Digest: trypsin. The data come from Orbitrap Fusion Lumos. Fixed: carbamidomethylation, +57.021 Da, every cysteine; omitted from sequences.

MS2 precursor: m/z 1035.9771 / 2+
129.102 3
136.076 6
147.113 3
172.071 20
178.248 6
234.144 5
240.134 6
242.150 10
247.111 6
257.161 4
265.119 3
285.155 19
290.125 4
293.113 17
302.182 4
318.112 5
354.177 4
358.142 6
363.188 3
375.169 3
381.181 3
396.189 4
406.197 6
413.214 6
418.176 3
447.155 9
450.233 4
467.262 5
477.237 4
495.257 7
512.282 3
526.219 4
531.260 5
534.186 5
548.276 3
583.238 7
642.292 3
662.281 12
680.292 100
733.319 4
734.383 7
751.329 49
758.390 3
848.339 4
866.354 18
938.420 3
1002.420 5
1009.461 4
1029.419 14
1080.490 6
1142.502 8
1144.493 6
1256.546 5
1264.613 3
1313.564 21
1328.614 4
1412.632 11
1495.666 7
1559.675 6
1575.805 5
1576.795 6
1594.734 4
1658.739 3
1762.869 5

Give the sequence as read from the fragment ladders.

The uncharged mass of the precursor at m/z 1035.9771 (2+) is 2069.940 Da.

y series, read from the C-terminus, beginning at water plus a proton (19.018):
y1 147.113: +128.095 = K
y2 234.144: +87.031 = S
y3 363.188: +129.044 = E
y4 526.219: +163.031 = M(+31.99)
y5 583.238: +57.019 = G
y6 680.292: +97.054 = P
y7 751.329: +71.037 = A
y8 866.354: +115.025 = D
y9 1029.419: +163.065 = Y
y10 1142.502: +113.083 = L/I
y11 1256.546: +114.044 = N
y12 1313.564: +57.018 = G
y13 1412.632: +99.068 = V
y14 1559.675: +147.043 = M(+15.99)
y15 1658.739: +99.064 = V
Subtracting the last y ion from MH+: 412.21 = residues not identified by this step

b ladder as read from the N-terminus, with a proton (1.007) as the base:
b2 172.071: +171.064 = a gap that could be G + N
b3 285.155: +113.084 = L/I
b4 413.214: +128.059 = Q
b5 512.282: +99.068 = V
b7 758.390: +246.108 = a gap that could be M(+15.99) + V

Combined: (171.064 Da)LQVM(ox)VGNLYDAPGM(diox)ESK. These steps give only the mass of each gap. L is written for L/I.

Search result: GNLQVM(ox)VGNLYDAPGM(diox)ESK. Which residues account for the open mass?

GN weighs 171.064, for the gap of 171.064.
Calculated mass 2069.940 Da; observed 2069.940 Da.

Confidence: 0.90
Peak identities: 129.102 -> y1-H2O | 136.076 -> Imm-Y | 147.113 -> y1 | 172.071 -> b2 | 234.144 -> y2 | 242.150 -> int. LQ | 247.111 -> int. VM(ox) | 257.161 -> a3 | 285.155 -> b3 | 318.112 -> int. PGM(diox) | 363.188 -> y3 | 375.169 -> int. QVM(ox) | 396.189 -> b4-NH3 | 413.214 -> b4 | 418.176 -> int. M(ox)VGN | 447.155 -> int. PGM(diox)E | 495.257 -> b5-NH3 | 512.282 -> b5 | 526.219 -> y4 | 534.186 -> int. PGM(diox)ES | 583.238 -> y5 | 642.292 -> b6-NH3 | 662.281 -> y6-H2O | 680.292 -> y6 | 733.319 -> y7-H2O | 751.329 -> y7 | 758.390 -> b7 | 848.339 -> y8-H2O | 866.354 -> y8 | 1029.419 -> y9 | 1142.502 -> y10 | 1256.546 -> y11 | 1313.564 -> y12 | 1412.632 -> y13 | 1495.666 -> y14-CH4SO | 1559.675 -> y14 | 1594.734 -> y15-CH4SO | 1658.739 -> y15